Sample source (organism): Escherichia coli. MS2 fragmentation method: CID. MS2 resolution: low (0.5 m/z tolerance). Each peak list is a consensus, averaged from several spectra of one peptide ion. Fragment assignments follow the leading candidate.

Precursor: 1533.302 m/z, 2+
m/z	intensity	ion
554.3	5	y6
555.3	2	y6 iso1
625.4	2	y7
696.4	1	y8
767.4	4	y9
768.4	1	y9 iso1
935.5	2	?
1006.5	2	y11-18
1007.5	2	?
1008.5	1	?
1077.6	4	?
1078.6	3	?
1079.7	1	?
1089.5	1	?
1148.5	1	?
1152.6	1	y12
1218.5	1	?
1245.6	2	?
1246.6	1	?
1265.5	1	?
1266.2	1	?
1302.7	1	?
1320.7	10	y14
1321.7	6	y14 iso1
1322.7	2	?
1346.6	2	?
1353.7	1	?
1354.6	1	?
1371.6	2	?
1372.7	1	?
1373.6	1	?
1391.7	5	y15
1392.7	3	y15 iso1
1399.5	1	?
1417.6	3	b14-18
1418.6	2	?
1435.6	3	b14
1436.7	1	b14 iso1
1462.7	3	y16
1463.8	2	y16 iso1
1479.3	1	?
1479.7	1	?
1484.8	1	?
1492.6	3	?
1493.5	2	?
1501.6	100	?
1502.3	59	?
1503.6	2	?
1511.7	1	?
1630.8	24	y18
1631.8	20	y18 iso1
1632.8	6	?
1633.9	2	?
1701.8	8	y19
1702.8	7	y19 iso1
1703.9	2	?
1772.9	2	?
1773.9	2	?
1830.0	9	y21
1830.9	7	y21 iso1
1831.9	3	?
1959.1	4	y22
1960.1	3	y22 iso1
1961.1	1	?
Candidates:
#1 TGSLIM[Oxidation]IFEVEGAAPAAAPAKQEAAAPAPAAK - 0.90
Bonds covered: 12 of 31